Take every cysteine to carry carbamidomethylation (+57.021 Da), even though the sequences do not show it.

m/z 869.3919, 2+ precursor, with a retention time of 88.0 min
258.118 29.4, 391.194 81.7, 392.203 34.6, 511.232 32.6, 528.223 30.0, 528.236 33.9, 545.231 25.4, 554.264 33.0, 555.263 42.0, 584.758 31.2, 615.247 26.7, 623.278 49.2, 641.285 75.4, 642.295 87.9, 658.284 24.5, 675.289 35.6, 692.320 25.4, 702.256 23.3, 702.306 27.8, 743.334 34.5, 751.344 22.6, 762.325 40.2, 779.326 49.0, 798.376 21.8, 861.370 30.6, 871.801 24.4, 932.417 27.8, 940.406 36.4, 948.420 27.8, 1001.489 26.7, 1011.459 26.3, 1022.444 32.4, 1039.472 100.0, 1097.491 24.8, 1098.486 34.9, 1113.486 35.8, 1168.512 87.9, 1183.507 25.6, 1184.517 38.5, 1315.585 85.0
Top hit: NLYYSPDSVEFWAF
Assignment confidence: very high, 99%
Formula: C85H108N16O24
Monoisotopic mass: 1736.7722 Da
Intensity explained: 42%
Backbone bonds with an ion: 7 of 13
Protein match: Gastric triacylglycerol lipase (LIPF, P07098)
Protein positions: 127-140
Measured neutral mass: 1736.769 Da
Order not shown by the fragments: N1-Y3, P6-S8, W12-F14
Peak annotations: 798.38 -> y(6), 1097.49 -> y(9), 1184.52 -> y(10), 391.19 -> b(3), 554.26 -> b(4), 641.29 -> b(5), 940.41 -> b(8), 1039.47 -> b(9), 1168.51 -> b(10), 1315.59 -> b(11), 623.28 -> b(5)-H2O, 1022.44 -> b(9)-NH3

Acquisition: The material is from Homo sapiens. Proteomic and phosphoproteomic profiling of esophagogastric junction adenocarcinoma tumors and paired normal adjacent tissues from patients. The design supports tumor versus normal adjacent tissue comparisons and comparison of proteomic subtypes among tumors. Conditions of this sample: material: esophagogastric junction tissue. enzyme=trypsin. Instrument of acquisition: autoflex.